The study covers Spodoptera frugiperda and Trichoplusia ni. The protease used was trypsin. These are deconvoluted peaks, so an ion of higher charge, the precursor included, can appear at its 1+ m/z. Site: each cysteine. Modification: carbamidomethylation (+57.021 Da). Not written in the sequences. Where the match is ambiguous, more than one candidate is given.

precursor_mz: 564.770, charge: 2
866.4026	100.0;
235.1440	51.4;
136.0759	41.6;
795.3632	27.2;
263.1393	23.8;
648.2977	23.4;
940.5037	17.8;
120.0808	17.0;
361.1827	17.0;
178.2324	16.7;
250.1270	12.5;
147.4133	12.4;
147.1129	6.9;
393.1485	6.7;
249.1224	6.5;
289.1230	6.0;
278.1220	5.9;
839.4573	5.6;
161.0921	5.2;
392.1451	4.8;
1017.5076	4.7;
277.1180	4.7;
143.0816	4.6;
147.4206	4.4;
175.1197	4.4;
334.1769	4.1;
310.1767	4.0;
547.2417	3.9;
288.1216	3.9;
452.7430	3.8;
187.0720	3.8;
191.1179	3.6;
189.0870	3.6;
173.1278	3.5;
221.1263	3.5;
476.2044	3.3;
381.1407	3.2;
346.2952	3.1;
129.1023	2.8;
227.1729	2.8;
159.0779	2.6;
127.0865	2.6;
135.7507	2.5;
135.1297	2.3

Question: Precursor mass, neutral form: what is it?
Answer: Neutral mass = 2 × (m/z − 1.00728) = 1127.525 Da.

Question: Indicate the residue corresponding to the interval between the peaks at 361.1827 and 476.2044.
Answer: The gap is 115.0217, which matches aspartate (D), residue mass 115.0269.

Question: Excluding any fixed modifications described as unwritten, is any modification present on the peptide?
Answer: No, none.

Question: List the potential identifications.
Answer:
1. YVAFTADGER (99%)

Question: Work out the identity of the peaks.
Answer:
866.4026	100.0 y8;
235.1440	51.4 a2;
136.0759	41.6 immonium Y;
795.3632	27.2 y7;
263.1393	23.8 b2;
648.2977	23.4 y6;
940.5037	17.8 unknown;
120.0808	17.0 immonium F;
361.1827	17.0 y3;
178.2324	16.7 unknown;
250.1270	12.5 unknown;
147.4133	12.4 unknown;
147.1129	6.9 unknown;
393.1485	6.7 unknown;
249.1224	6.5 internal FT;
289.1230	6.0 unknown;
278.1220	5.9 unknown;
839.4573	5.6 unknown;
161.0921	5.2 unknown;
392.1451	4.8 unknown;
1017.5076	4.7 unknown;
277.1180	4.7 unknown;
143.0816	4.6 unknown;
147.4206	4.4 unknown;
175.1197	4.4 y1;
334.1769	4.1 b3;
310.1767	4.0 unknown;
547.2417	3.9 y5;
288.1216	3.9 internal TAD;
452.7430	3.8 unknown;
187.0720	3.8 internal AD;
191.1179	3.6 unknown;
189.0870	3.6 unknown;
173.1278	3.5 unknown;
221.1263	3.5 unknown;
476.2044	3.3 y4;
381.1407	3.2 unknown;
346.2952	3.1 unknown;
129.1023	2.8 unknown;
227.1729	2.8 unknown;
159.0779	2.6 internal AD-CO;
127.0865	2.6 unknown;
135.7507	2.5 unknown;
135.1297	2.3 unknown

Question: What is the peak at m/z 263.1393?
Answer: Assignment for m/z 263.1393: b2, i.e. the first 2 residues (YV), charge 1+.

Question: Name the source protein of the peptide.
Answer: Endoplasmic reticulum chaperone BIP (SFRICE016243.2, A0A2H1WX17, Spodoptera frugiperda), residues 68 to 77; number of other genes with the same peptide: 3.

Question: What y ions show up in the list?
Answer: y1, y3, y4, y5, y6, y7 and y8.